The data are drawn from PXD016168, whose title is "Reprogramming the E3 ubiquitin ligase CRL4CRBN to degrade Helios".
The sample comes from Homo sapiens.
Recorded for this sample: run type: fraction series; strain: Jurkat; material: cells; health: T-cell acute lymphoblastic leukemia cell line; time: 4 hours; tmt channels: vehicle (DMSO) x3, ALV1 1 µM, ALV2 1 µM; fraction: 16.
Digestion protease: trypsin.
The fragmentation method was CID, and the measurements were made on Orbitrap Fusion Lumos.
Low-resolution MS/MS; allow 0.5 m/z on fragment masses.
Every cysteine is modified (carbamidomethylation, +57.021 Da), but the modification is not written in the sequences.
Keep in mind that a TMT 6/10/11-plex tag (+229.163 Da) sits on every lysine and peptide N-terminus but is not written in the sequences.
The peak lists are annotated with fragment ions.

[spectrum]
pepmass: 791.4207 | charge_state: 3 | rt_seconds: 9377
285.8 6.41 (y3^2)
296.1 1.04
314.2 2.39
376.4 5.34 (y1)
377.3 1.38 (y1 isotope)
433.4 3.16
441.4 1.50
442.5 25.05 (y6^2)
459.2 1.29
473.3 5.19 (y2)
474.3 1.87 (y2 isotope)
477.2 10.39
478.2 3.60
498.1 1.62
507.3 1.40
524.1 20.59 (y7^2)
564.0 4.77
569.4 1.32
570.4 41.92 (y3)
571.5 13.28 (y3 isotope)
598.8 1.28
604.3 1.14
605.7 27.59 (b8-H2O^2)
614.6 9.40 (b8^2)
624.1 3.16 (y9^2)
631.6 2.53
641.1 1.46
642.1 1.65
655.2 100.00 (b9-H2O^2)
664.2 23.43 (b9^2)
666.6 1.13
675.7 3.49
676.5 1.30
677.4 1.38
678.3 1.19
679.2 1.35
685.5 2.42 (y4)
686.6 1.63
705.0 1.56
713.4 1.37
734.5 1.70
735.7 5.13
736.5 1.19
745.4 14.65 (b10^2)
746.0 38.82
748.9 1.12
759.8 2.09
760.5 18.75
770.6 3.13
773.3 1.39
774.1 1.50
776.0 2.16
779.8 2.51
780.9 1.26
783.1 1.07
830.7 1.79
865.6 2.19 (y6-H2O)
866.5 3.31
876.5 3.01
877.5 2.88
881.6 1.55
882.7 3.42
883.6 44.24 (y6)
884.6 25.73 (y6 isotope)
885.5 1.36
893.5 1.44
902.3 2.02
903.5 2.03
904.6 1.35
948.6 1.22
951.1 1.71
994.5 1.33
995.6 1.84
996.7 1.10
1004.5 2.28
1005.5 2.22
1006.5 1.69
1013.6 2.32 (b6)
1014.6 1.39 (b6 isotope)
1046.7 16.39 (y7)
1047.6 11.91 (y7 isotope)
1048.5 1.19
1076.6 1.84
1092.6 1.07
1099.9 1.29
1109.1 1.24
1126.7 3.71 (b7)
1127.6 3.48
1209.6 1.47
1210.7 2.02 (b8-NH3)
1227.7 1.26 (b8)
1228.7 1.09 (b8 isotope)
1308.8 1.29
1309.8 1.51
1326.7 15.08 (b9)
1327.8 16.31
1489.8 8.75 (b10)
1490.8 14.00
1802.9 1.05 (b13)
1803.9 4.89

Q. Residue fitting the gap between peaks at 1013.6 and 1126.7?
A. Here the gap is 113.1, a match for leucine or isoleucine (L/I) with its residue mass of 113.1.

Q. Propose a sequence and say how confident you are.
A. YNTEEFITVYPTDPPK [99%]

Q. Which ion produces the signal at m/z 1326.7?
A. m/z 1326.7 is labelled b9, which refers to the first 9 residues (YNTEEFITV), charge 1+.

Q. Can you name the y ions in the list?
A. y1, y2, y3, y4, y6, y7 and y9.

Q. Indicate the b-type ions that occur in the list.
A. b6, b7, b8, b9, b10 and b13.